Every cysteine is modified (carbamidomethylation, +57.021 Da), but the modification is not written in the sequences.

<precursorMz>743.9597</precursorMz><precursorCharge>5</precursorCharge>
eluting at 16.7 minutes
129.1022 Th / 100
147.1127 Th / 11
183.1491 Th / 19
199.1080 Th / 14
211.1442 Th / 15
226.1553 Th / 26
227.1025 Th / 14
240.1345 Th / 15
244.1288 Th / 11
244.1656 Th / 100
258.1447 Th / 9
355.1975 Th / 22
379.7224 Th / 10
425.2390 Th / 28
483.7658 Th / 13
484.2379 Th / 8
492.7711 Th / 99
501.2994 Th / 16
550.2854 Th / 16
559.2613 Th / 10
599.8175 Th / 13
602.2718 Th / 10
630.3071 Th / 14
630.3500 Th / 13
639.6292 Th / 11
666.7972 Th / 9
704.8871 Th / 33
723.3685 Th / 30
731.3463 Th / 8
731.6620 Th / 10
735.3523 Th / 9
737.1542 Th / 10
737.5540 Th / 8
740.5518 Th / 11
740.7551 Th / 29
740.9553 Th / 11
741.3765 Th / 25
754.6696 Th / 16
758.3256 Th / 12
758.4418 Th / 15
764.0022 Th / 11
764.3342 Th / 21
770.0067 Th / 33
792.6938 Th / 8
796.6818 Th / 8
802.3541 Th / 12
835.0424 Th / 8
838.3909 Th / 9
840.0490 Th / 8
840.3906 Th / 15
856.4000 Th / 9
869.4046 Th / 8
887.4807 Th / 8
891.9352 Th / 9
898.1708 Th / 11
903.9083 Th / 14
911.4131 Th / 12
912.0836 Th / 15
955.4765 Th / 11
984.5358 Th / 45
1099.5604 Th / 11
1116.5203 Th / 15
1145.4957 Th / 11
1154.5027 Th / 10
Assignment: KDEEKGKEGDSEKESEKSDGDPIVDPEKEKEPK
Conf.: very high, 99%
Chemical formula: C154H251N41O65 | Error: +0.7 ppm | Matched intensity: 78% | Bonds covered: 18 of 32 | Source protein: SWI/SNF complex subunit SMARCC2 (SMARCC2, Q8TAQ2) | Observed mass: 3714.762 Da | Order not fixed by the main ion series: K1-D2, E3-K5, G6-D10, K13-K17, S18-G20, K30-E31
Peak labels: 147.1127 y1, 244.1656 y2, 501.2994 y4, 630.3500 y5, 758.4418 y6, 379.7224 y6^2, 887.4807 y7, 984.5358 y8, 492.7711 y8^2, 1099.5604 y9, 550.2854 y9^2, 599.8175 y10^2, 704.8871 y12^2, 891.9352 y16^2, 244.1288 b2, 630.3071 b5, 1116.5203 b10, 602.2718 b11^2, 666.7972 b12^2, 731.6620 b20^3, 1154.5027 b21^2, 770.0067 b21^3, 802.3541 b22^3, 840.0490 b23^3, 911.4131 b25^3, 129.1022 y1-H2O, 226.1553 y2-H2O, 355.1975 y3-H2O, 483.7658 y8-H2O^2, 227.1025 b2-NH3, 1145.4957 b21-H2O^2, 740.5518 precursor-NH3^5, 183.1491 int(PI-CO), 211.1442 int(PI), 240.1345 int(EK-H2O), 258.1447 int(EK), 425.2390 int(DPIV), 484.2379 int(PEKE), 741.3765 int(PEKEKE), 740.7551 precursor-NH3^5+i, 740.9553 precursor-NH3^5+2i, 840.3906 b23^3+i

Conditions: Biological source: Homo sapiens. Sample details: clinical group: histologically normal; time: fetal; material: testis; extract: basic reversed-phase peptide fractionation; method: basic reversed-phase fractionation, LTQ Orbitrap Elite; fraction: 13. The digesting enzyme was trypsin. Fragmentation = HCD.